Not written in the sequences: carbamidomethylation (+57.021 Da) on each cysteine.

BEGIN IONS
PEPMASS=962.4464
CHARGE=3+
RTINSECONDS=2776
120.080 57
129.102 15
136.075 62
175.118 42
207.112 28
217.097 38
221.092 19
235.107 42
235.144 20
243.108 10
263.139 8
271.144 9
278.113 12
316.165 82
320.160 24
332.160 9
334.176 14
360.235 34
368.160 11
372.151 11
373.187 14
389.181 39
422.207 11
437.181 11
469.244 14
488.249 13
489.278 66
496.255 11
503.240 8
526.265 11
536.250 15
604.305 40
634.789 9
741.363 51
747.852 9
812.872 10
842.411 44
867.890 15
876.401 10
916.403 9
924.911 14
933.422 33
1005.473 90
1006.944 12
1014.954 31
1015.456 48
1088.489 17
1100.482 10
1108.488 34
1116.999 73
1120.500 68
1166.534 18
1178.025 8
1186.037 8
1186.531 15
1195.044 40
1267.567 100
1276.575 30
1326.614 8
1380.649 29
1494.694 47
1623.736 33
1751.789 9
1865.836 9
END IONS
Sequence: FSVYGVGFYNQENLFDYTHDEGKR [high]
Elemental formula: C132H181N33O41
Intensity explained: 87%
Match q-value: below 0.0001
Measured neutral mass: 2884.317 Da
Residues whose order the peaks leave open: F1-S2, G22-K23
Assigned peaks:
y1 175.118
y3 360.235
y4 489.278
y5 604.305
y6 741.363
y7 842.411
y8 1005.473
y8++ 503.240
y9 1120.500
y10 1267.567
y11 1380.649
y12 1494.694
y12++ 747.852
y13 1623.736
y14 1751.789
y14++ 876.401
y15 1865.836
y15++ 933.422
y16++ 1014.954
y17++ 1088.489
y18++ 1116.999
y19++ 1166.534
y20++ 1195.044
y21++ 1276.575
b2 235.107
b3 334.176
y14-NH3++ 867.890
y15-NH3++ 924.911
y18-NH3++ 1108.488
y20-H2O++ 1186.037
y20-NH3++ 1186.531
b2-H2O 217.097
b3-H2O 316.165
b5-H2O 536.250
a2 207.112
int(YG) 221.092
int(VY-CO) 235.144
int(NQ) 243.108
int(VY) 263.139
int(YN) 278.113
int(VYG) 320.160
int(GFY) 368.160
int(NQE) 372.151
imm. F 120.080
imm. Y 136.075
y16++ M+1 1015.456

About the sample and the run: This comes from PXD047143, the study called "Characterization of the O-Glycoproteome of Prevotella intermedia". Sample: Prevotella intermedia ATCC 25611 = DSM 20706. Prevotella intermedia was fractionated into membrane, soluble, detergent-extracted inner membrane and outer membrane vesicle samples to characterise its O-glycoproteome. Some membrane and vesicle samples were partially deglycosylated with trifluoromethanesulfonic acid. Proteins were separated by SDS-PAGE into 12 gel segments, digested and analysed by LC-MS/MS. The digestion used trypsin. For these measurements the instrument was Orbitrap Fusion Lumos.